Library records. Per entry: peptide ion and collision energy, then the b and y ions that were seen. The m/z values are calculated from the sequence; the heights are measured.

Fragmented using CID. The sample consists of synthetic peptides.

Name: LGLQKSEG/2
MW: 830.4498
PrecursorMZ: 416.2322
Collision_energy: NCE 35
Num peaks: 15
171.113 19 b2
205.082 3 y2
284.197 27 b3
292.114 9 y3
314.195 2 b6^2
331.179 91 y6^2
359.690 3 y7^2
378.716 100 b7^2
420.209 3 y4
540.350 9 b5
548.267 67 y5
627.382 15 b6
661.352 45 y6
718.373 67 y7
756.425 7 b7

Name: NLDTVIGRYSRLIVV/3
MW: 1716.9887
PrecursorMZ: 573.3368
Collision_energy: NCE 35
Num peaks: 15
217.155 2 y2
228.134 5 b2
343.161 1 b3
444.209 1 b4
516.777 2 b9^2
531.825 3 y9^2
543.277 4 b5
588.367 5 y10^2
637.901 5 y11^2
688.425 15 y12^2
694.886 2 b12^2
745.938 100 y13^2
751.428 22 b13^2
800.962 31 b14^2
802.480 7 y14^2

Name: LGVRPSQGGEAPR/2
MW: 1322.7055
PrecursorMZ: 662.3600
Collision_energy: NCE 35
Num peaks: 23
270.181 2 b3
272.172 6 y2
343.209 41 y3
398.227 4 b8^2
426.282 24 b4
449.723 3 y9^2
491.259 2 b10^2
526.778 1 b11^2
527.773 4 y10^2
529.273 3 y5
577.307 5 y11^2
586.294 9 y6
605.818 3 y12^2
610.367 3 b6
714.353 4 y7
738.426 4 b7
795.447 3 b8
801.385 4 y8
852.469 5 b9
898.438 100 y9
981.511 77 b10
1052.548 37 b11
1149.601 6 b12

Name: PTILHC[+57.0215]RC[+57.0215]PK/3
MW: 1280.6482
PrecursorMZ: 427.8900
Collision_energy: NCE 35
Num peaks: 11
199.108 5 b2
244.166 1 y2
281.671 1 b5^2
312.192 2 b3
360.668 3 y5^2
485.739 18 y7^2
519.752 2 b8^2
542.281 51 y8^2
568.279 1 b9^2
592.805 100 y9^2
720.328 2 y5

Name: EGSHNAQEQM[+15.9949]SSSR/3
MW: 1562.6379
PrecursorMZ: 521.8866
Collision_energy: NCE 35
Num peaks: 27
175.119 2 y1
262.151 10 y2
292.129 15 y5^2
349.183 28 y3
356.158 30 y6^2
362.654 5 b7^2
411.162 12 b4
420.679 20 y7^2
427.175 28 b8^2
436.215 100 y4
484.709 15 y8^2
491.205 33 b9^2
564.722 38 b10^2
577.249 5 y10^2
583.250 87 y5
596.242 7 b6
608.238 5 b11^2
645.778 5 y11^2
651.754 3 b12^2
689.294 10 y12^2
695.270 7 b13^2
711.309 33 y6
717.805 10 y13^2
724.301 15 b7
840.352 20 y7
853.344 10 b8
981.402 3 b9

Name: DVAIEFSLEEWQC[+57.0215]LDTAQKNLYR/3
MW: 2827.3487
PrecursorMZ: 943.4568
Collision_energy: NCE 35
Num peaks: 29
286.140 4 b3
399.224 5 b4
497.277 2 y8^2
528.266 5 b5
554.791 3 y9^2
565.309 1 y4
611.333 2 y10^2
675.335 5 b6
691.348 10 y11^2
693.404 1 y5
755.378 11 y12^2
762.367 5 b7
821.463 2 y6
848.417 30 y13^2
875.451 5 b8
892.500 2 y7
912.939 29 y14^2
977.460 48 y15^2
993.548 2 y8
1004.494 4 b9
1034.002 29 y16^2
1077.518 51 y17^2
1133.536 4 b10
1151.052 70 y18^2
1215.573 100 y19^2
1246.094 2 b21^2
1272.115 25 y20^2
1307.634 21 y21^2
1319.615 2 b11

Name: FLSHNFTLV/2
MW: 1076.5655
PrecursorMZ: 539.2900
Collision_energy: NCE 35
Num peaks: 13
231.170 15 y2
261.160 4 b2
332.218 2 y3
424.208 10 b7^2
465.756 2 y8^2
479.286 1 y4
480.751 100 b8^2
485.251 3 b4
599.294 2 b5
746.362 10 b6
817.420 11 y7
847.410 38 b7
960.494 29 b8

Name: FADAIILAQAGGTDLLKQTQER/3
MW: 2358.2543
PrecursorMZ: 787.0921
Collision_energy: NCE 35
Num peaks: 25
334.140 5 b3
405.177 6 b4
518.261 12 b5
533.268 1 y4
616.336 2 y10^2
631.345 11 b6
644.846 10 y11^2
661.326 2 y5
673.357 27 y12^2
708.876 8 y13^2
744.429 14 b7
772.905 15 y14^2
808.424 58 y15^2
815.466 7 b8
864.966 54 y16^2
902.505 1 y7
914.004 4 b18^2
921.508 100 y17^2
943.525 4 b9
978.050 25 y18^2
1013.568 7 y19^2
1014.562 9 b10
1015.589 6 y8
1071.583 26 b11
1106.600 2 y21^2

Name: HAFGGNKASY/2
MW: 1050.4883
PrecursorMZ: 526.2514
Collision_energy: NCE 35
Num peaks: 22
182.081 10 y1
209.103 66 b2
269.113 14 y2
320.158 1 y6^2
340.150 3 y3
348.669 3 y7^2
356.172 16 b3
356.680 5 b7^2
392.198 32 b8^2
413.193 10 b4
422.203 11 y8^2
435.714 64 b9^2
468.245 4 y4
470.215 3 b5
584.258 9 b6
639.310 4 y6
696.331 34 y7
712.353 18 b7
783.390 10 b8
843.400 100 y8
870.422 4 b9
914.437 20 y9

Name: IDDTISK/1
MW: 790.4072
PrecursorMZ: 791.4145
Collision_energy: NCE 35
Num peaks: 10
229.118 2 b2
234.145 8 y2
344.145 12 b3
347.229 13 y3
445.193 42 b4
448.277 38 y4
558.277 20 b5
563.304 100 y5
645.309 13 b6
678.330 6 y6